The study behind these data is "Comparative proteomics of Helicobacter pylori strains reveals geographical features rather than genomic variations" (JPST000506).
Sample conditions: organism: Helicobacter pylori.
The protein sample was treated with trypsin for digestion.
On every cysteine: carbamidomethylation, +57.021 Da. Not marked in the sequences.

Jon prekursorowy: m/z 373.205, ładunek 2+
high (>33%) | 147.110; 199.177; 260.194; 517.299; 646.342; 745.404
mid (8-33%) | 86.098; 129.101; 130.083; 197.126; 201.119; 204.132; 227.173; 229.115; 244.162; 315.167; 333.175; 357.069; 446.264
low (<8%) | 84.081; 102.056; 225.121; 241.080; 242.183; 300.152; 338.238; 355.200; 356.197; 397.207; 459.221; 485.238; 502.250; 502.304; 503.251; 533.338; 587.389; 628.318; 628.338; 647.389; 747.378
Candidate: VEALEGK
Match confidence: 99%
Modified residues: none
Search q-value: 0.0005
Order taken from the database: none
Annotation:
* 84.081 = Imm-K-NH3
* 86.098 = Imm-L/I
* 129.101 = y1-H2O
* 130.083 = y1-NH3
* 147.110 = y1
* 201.119 = a2
* 204.132 = y2
* 229.115 = b2
* 300.152 = b3
* 315.167 = y3-H2O
* 333.175 = y3
* 446.264 = y4
* 517.299 = y5
* 628.338 = y6-H2O
* 646.342 = y6
* 745.404 = prec